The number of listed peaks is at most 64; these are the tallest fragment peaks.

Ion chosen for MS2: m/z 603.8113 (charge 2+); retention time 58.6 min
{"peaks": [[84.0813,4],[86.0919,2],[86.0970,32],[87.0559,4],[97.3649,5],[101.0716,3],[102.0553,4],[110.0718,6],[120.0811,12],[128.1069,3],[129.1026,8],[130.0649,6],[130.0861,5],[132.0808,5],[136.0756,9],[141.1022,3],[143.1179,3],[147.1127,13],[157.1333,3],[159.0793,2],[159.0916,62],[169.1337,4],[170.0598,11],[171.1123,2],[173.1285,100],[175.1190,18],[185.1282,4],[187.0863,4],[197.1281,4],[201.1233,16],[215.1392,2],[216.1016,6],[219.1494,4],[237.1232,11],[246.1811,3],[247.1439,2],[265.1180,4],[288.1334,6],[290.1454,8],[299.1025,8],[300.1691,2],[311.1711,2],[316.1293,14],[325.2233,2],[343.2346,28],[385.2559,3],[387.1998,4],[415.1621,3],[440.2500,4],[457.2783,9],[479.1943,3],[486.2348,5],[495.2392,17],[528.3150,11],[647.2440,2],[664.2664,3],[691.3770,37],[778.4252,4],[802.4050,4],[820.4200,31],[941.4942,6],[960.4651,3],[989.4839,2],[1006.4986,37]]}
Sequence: SIWEYANPVK - near certain, 99%
Molecular formula: C57H83N13O16 | Monoisotopic mass: 1205.6081 Da | Error: -0.0 ppm | Bond coverage: 8 of 9 | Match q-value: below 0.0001 | Protein match: Heme exporter protein C (ccmC, P52220) | Species: Paracoccus denitrificans | Precursor neutral mass: 1205.608 Da | Residues whose order the peaks leave open: S1-I2
Annotation: 84.0813: K-NH3 immonium; 86.0970: L/I immonium; 87.0559: N immonium; 102.0553: E immonium; 129.1026: y1-H2O; 130.0861: y1-NH3; 136.0756: Y immonium; 147.1127: y1; 159.0916: W immonium; 169.1337: internal-PV-CO; 173.1285: a2; 197.1281: internal-PV; 201.1233: b2; 246.1811: y2; 288.1334: internal-WE-CO; 300.1691: internal-IW; 311.1711: internal-NPV; 316.1293: internal-WE; 325.2233: y3-H2O; 343.2346: y3; 387.1998: b3; 440.2500: y4-NH3; 457.2783: y4; 479.1943: internal-WEY; 495.2392: y8-NH3²⁺; 528.3150: y5; 691.3770: y6; 802.4050: y7-H2O; 820.4200: y7; 1006.4986: y8

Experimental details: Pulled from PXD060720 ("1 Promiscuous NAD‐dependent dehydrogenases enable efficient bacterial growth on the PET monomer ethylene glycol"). This sample is of Paracoccus denitrificans SD1 origin. Sample details: material: cells. Cleaved with trypsin. Tandem mass spectra were obtained on Orbitrap Exploris 480 by means of HCD fragmentation.